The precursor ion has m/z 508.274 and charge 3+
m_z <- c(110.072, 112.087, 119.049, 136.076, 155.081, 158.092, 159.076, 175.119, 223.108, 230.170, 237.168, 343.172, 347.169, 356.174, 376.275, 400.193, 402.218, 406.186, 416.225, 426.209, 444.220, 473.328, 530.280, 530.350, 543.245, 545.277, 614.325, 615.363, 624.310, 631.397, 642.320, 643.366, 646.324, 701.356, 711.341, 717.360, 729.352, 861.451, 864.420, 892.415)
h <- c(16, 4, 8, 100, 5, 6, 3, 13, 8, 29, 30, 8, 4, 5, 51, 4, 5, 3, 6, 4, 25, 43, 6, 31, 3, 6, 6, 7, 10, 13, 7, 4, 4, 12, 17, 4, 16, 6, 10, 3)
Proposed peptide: RGETPTSYTGPK[TMT6plex]
Match confidence: secure, 99%
Modified residues: a TMT 6/10/11-plex tag on K12 | Molecular formula: C63[13C]4H108N17[15N]O22 | Matched intensity: 81% | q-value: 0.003 | Source protein: MAM domain-containing protein 2 (MAMDC2, Q7Z304) | Measured neutral mass: 1521.800 Da | Order not shown by the fragments: R1-E3, P5-T6
Interpreted peaks:
* 136.076 = imm. Y
* 376.275 = y1+
* 473.328 = y2+
* 530.350 = y3+
* 237.168 = y2++
* 230.170 = tag ion
* 444.220 = b4+
* 711.341 = b7-H2O+
* 729.352 = b7+
* 631.397 = y4+
* 701.356 = a7+
* 864.420 = a8+
* 624.310 = b6-H2O+
* 343.172 = b3+
* 642.320 = b6+
* 614.325 = a6+
* 416.225 = a4+
* 356.174 = b7-H2O++
* 155.081 = int. GP
* 112.087 = imm. R-NH3
* 426.209 = b4-H2O+
* 159.076 = int. TG
* 892.415 = b8+

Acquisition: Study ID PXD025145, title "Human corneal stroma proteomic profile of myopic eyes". The origin of the sample is Homo sapiens. Cross-sectional case-control study comparing the corneal stroma proteome of eyes with low versus high myopia, using lenticules removed during small incision lenticule extraction surgery. Nine eyes per group were pooled into three mixtures per group, labelled with TMT and analysed together in one multiplex split into fractions; key proteins were validated by PRM. Conditions of this sample: run type: fraction series; material: corneal stroma tissue (surgical lenticule); clinical group: myopia; tmt channels: low myopia (3 pools) and high myopia (3 pools); fraction: fraction 2. Protein digestion was performed with trypsin. Mass spectrometer Q Exactive, fragmentation HCD.